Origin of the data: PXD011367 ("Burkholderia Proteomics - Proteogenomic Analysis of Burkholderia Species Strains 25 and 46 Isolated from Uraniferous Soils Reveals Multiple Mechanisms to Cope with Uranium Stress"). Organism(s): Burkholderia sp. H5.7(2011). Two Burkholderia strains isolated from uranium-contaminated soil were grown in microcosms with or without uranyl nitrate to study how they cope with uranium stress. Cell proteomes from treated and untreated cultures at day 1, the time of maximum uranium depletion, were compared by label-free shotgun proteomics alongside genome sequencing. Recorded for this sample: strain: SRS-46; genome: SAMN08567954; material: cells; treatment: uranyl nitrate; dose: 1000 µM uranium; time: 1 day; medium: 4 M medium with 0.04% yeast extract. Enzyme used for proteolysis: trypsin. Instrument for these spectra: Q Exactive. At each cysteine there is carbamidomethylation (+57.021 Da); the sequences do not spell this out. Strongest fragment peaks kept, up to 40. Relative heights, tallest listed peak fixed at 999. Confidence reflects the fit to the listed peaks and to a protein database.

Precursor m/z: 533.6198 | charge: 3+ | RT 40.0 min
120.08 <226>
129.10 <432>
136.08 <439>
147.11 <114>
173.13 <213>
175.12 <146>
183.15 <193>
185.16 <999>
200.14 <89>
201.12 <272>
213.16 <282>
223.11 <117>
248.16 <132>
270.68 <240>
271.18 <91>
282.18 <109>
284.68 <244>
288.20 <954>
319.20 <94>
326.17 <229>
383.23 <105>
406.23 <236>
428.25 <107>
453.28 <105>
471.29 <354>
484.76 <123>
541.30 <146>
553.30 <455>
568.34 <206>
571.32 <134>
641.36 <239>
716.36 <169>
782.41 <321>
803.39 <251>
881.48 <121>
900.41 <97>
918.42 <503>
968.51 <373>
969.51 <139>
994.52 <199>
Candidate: AKTGLPIDSYFSATK (0.99)
Modifications: none
Theoretical neutral mass: 1597.8352 Da
Explained intensity: 44%
Bonds covered: 11 of 14
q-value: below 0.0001
Protein match: Glycerol kinase (glpK, A0A0J5XDW6)
Location: 126-140
Order not fixed by the main ion series: A1-K2, T3-L5
Fragment matches: {"918.42": "y8", "553.30": "y5", "136.08": "imm(Y)", "129.10": "y1-H2O", "471.29": "b5", "803.39": "y7", "284.68": "b6++", "406.23": "y4", "326.17": "internal PID", "120.08": "imm(F)", "568.34": "b6", "716.36": "y6", "248.16": "y2", "147.11": "y1", "453.28": "b5-H2O", "900.41": "y8-H2O", "319.20": "y3", "200.14": "b2"}